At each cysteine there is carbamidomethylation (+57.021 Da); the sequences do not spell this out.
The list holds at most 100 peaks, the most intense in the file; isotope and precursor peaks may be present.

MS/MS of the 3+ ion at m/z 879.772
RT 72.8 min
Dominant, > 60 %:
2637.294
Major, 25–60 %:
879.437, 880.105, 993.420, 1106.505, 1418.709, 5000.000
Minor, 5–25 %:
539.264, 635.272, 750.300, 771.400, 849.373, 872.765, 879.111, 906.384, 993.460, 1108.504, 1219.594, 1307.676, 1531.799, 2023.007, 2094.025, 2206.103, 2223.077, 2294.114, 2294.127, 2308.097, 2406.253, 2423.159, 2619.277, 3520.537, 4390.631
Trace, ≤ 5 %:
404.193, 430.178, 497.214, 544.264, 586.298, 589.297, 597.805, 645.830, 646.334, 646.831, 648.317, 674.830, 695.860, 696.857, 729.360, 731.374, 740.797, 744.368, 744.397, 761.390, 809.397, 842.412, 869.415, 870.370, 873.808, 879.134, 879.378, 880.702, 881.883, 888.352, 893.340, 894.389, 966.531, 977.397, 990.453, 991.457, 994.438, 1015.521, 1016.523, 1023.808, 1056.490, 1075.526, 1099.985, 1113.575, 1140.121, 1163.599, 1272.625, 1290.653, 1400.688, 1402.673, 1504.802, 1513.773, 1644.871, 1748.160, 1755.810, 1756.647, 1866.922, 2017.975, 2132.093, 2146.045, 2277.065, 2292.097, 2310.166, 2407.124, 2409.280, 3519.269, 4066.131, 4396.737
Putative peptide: LTEAEARPFFQQIISGVDYCHR (prob. 0.99)
Chemical formula: C117H177N33O35S
Theoretical neutral mass: 2636.2806 Da
Matched intensity: 52%
Bonds covered: 15 of 21
Neutral mass: 2636.294 Da
Identified fragments:
- 404.193: internal FQQ
- 497.214: y8^2
- 544.264: b5
- 635.272: y4
- 645.830: b11^2
- 646.334: b11^2+i
- 646.831: b11^2+2i
- 648.317: internal PFFQQ
- 729.360: y12-H2O^2
- 750.300: y5
- 771.400: b7
- 849.373: y6
- 906.384: y7
- 993.420: y8
- 1015.521: b9
- 1106.505: y9
- 1219.594: y10
- 1272.625: b11-H2O
- 1290.653: b11
- 1400.688: b12-H2O
- 1418.709: b12
- 1513.773: b13-H2O
- 1531.799: b13
- 1644.871: b14
- 2023.007: y16
- 2094.025: y17
- 2223.077: y18
- 2277.065: y19-NH3
- 2294.114: y19
- 2308.097: b20-H2O
- 2423.159: y20
- 2637.294: prec

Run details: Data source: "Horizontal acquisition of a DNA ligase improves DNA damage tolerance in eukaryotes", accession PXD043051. The material is from Adineta vaga. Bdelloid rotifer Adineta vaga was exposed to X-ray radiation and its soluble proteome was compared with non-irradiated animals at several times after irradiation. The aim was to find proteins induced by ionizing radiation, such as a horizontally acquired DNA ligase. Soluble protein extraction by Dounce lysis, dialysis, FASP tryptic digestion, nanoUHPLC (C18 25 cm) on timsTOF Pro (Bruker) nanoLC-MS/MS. Conditions of this sample: material: whole animal soluble protein extract. Protein digestion was performed with trypsin. Measured on timsTOF Pro.